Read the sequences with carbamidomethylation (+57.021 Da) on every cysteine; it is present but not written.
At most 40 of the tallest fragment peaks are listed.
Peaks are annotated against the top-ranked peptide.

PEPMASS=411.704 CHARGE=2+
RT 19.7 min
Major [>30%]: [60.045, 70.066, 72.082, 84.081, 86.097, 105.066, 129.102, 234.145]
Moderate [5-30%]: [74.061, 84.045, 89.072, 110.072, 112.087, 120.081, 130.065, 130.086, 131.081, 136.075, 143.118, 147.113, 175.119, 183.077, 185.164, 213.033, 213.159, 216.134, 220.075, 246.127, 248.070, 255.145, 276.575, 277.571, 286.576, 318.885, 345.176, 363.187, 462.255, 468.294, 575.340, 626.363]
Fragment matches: 147.113 y(1) +K, 234.145 y(2) +S, 363.187 y(3) +E, 462.255 y(4) +V, 575.340 y(5) +L, 248.070 b(2) +SC, 129.102 y(1)-H2O, 130.086 y(1)-NH3, 216.134 y(2)-H2O, 345.176 y(3)-H2O, 60.045 a(1), 220.075 a(2), 185.164 int. LV-CO, 213.159 int. LV, 72.082 imm V, 84.045 imm E-H2O, 84.081 imm K-NH3, 86.097 imm L/I
Assignment: SCLVESK 99%
Modifications: only the fixed ones
Chemical formula: C33H59N9O13S
Monoisotopic mass: 821.3953 Da
Matched intensity: 58%
Bond coverage: 5 of 6
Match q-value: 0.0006
Measured neutral mass: 821.393 Da
Order taken from the database: S1-C2

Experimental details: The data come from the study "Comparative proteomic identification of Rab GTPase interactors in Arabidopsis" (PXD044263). Organism: Arabidopsis thaliana. Sample conditions: strain: Col-0; material: roots; treatment: naphthyl acetic acid; dose: 5 µM; time: 3 days after treatment (17 days growth); medium: 0.3x Murashige and Skoog, 1% sucrose, liquid; extract: anti-GFP co-immunoprecipitation of crosslinked microsomes. Peptides were generated by digestion with trypsin. Which instrument? Q Exactive.